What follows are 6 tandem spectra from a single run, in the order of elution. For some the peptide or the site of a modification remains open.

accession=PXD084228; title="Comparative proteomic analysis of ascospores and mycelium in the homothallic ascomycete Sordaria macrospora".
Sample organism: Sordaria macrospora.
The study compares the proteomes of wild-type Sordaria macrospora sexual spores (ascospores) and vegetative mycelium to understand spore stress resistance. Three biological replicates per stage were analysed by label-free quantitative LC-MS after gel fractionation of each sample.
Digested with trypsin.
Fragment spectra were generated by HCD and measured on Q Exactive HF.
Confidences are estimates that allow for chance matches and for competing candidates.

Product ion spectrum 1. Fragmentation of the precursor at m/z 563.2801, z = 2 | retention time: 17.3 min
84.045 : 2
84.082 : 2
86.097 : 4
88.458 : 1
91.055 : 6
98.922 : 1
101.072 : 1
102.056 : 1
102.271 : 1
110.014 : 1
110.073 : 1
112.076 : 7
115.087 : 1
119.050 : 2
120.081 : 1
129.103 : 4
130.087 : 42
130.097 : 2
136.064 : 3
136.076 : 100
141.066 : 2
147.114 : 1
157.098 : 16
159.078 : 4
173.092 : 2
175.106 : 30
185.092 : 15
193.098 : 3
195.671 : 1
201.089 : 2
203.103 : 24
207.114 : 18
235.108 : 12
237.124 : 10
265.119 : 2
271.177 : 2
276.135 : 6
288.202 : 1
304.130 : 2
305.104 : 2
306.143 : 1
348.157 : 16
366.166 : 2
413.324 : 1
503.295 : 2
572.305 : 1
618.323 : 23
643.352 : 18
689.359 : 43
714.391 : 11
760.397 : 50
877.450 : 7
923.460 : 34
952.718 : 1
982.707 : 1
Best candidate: TTYAAS[+27.9949]SQIR
Confidence: 85%
Close rivals: none in contention
Modifications: formylation on S6
Precursor mass error: -0.5 ppm
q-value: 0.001
Peak labels: y(2) 288.202; y(4) 503.295; y(5) 618.323; y(6) 689.359; y(7) 760.397; y(8) 923.460; b(2) 203.103; b(3) 366.166; y(2)-NH3 271.177; b(2)-H2O 185.092; b(3)-H2O 348.157; a(2) 175.106; internal YA-CO 207.114; internal YA 235.108; internal TY-CO 237.124; internal TY 265.119; internal YAA 306.143; imm Q-NH3 84.045; imm L/I 86.097; imm Q 101.072; imm Y 136.076

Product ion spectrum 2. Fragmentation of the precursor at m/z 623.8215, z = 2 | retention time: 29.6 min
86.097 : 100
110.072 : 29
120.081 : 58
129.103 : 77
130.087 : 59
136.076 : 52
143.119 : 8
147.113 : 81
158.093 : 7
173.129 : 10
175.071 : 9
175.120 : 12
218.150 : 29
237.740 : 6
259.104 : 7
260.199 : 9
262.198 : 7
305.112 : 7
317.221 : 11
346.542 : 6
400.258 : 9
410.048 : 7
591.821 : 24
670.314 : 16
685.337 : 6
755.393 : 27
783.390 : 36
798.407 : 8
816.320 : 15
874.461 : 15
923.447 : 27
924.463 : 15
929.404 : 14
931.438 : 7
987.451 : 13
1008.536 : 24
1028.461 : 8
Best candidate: [+27.9949]-RQWGGGIM[+15.9949]GIK
Confidence: 80%
Close rivals: none in contention
Peak labels: y(1) 147.113; y(2) 260.199; y(3) 317.221; b(6) 670.314; b(7) 783.390; b(9) 987.451; y(1)-H2O 129.103; y(1)-NH3 130.087; y(4)-CH4SO 400.258; b(9)-CH4SO 923.447; imm L/I 86.097

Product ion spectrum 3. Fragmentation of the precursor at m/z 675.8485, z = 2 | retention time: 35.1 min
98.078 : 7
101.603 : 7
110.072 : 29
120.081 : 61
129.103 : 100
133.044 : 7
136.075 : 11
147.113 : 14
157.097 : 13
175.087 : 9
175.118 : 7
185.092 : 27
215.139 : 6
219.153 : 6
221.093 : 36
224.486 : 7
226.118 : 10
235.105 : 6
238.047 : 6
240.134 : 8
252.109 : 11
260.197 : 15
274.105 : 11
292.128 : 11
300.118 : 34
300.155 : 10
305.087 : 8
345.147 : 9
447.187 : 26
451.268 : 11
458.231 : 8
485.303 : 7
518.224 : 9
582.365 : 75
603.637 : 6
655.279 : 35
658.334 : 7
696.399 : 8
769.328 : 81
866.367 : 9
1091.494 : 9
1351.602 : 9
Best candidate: [+27.9949]-GVDFAHNPPQKL
Confidence: 85%
Close rivals: none in contention
Modifications: formylation on the N-terminus
Precursor mass error: +7.1 ppm
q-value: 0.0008
Peak labels: y(2) 260.197; y(4) 485.303; y(5) 582.365; y(6) 696.399; b(2) 185.092; b(3) 300.118; b(4) 447.187; b(5) 518.224; b(6) 655.279; b(7) 769.328; b(8) 866.367; b(10) 1091.494; a(2) 157.097; internal PQ 226.118; internal HN 252.109; internal PPQK 451.268; imm H 110.072; imm F 120.081

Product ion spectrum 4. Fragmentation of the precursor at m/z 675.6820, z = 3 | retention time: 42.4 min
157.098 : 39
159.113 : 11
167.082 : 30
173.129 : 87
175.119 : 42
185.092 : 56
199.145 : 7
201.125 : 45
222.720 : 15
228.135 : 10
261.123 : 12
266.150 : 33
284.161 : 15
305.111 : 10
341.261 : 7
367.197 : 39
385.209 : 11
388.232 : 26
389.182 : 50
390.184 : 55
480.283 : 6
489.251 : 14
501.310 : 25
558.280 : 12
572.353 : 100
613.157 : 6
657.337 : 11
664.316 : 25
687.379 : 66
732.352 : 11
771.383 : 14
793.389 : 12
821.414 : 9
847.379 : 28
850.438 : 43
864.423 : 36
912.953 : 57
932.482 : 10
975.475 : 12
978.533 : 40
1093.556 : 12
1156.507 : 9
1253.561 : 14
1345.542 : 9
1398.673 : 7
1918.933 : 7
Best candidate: VTPSVTIPDDKYDALVNR and a sodium ion in place of a proton (+21.982 Da), position not fixed by the fragments
Confidence: 90%
Close rivals: none in contention
Peak labels: y(1) 175.119; y(3) 388.232; y(4) 501.310; y(5) 572.353; y(6) 687.379; y(7) 850.438; y(8) 978.533; y(9) 1093.556; y(11)^2+ 664.316; y(13)^2+ 771.383; y(15)^2+ 864.423; y(16)^2+ 912.953; b(2) 201.125; b(4) 385.209; b(9) 932.482; b(4)-H2O 367.197; a(2) 173.129; internal PS-CO 157.098; internal PS-H2O 167.082; internal PS 185.092; internal PSV-H2O 266.150; internal PSV 284.161

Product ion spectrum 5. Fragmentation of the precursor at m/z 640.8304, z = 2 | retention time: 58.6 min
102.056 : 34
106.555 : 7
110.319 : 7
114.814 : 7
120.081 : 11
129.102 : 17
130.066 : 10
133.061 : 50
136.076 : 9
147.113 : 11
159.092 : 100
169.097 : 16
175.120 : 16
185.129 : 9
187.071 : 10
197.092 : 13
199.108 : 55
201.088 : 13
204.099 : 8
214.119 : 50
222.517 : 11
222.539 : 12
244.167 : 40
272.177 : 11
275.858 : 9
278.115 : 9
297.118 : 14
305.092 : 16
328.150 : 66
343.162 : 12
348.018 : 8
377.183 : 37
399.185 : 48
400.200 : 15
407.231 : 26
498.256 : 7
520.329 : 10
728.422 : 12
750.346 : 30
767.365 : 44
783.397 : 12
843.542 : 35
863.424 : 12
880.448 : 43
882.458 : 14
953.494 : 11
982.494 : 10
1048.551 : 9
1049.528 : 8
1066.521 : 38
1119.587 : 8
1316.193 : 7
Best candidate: [+27.9949]-VAEAVYNVYPK
Confidence: 90%
Close rivals: none in contention
Modifications: formylation on the N-terminus
Precursor mass error: +1.1 ppm
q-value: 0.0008
Peak labels: y(1) 147.113; y(2) 244.167; y(3) 407.231; y(6) 783.397; y(7) 882.458; y(8) 953.494; b(2) 199.108; b(3) 328.150; b(4) 399.185; b(5) 498.256; y(1)-H2O 129.102; internal VYN 377.183; imm E 102.056; imm Y 136.076

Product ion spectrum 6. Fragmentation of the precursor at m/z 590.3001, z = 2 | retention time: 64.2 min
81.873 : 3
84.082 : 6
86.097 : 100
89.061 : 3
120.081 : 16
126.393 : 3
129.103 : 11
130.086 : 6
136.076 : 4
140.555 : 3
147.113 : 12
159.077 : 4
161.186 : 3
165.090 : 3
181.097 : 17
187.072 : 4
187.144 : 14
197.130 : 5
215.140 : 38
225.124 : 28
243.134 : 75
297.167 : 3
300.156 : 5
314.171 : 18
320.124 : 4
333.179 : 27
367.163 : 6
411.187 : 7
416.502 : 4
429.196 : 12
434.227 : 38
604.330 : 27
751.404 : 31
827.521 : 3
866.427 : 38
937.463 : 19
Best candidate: [+27.9949]-TLADFGITGEK
Confidence: 85%
Close rivals: none in contention
Modifications: formylation on the N-terminus
Precursor mass error: +3.2 ppm
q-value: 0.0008
Peak labels: y(1) 147.113; y(3) 333.179; y(4) 434.227; y(6) 604.330; y(7) 751.404; y(8) 866.427; y(9) 937.463; b(2) 243.134; b(3) 314.171; b(4) 429.196; y(1)-H2O 129.103; y(1)-NH3 130.086; b(2)-H2O 225.124; b(4)-H2O 411.187; a(2) 215.140; internal TG 159.077; internal AD 187.072; internal LAD 300.156; internal DFG 320.124; imm K-NH3 84.082; imm L/I 86.097; imm F 120.081